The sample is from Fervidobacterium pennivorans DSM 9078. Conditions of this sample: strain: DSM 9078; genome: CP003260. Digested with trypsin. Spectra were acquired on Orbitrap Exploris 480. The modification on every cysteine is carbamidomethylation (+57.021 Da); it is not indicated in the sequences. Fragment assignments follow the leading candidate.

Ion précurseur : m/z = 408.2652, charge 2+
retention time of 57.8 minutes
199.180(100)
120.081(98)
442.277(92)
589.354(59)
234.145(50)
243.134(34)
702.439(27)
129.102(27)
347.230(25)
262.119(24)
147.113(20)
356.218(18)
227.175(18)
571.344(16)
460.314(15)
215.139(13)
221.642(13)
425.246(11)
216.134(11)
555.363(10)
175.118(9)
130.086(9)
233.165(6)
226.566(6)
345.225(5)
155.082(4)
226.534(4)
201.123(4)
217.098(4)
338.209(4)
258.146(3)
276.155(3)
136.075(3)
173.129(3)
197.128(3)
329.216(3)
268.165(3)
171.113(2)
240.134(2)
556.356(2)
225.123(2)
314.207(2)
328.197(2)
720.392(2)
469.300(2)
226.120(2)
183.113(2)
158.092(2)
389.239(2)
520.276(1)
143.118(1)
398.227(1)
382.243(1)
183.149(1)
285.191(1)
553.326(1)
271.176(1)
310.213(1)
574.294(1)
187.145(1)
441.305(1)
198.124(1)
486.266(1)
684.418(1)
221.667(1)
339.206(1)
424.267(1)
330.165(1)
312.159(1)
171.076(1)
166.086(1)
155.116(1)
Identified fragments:
mz,ion
129.102,y_1-H2O
130.086,y_1-NH3
147.113,y_1
173.129,LS-CO internal
183.113,LS-H2O internal
199.180,a_2
201.123,LS internal
215.139,IE-CO internal
216.134,y_2-H2O
225.123,IE-H2O internal
227.175,b_2
234.145,y_2
243.134,IE internal
314.207,LLS internal
329.216,y_3-H2O
338.209,b_3-H2O
347.230,y_3
356.218,b_3
441.305,a_4
460.314,y_4
469.300,b_4
571.344,y_5-H2O
589.354,y_5
702.439,y_6
Candidates, best first:
1. LIELLSK (prob. 0.30)
2. LLELISK (prob. 0.30)
3. LIEILSK (prob. 0.30)
4. LIELISK (prob. 0.10)
I/L variants: identical fragment masses.
Measured neutral mass: 814.516 Da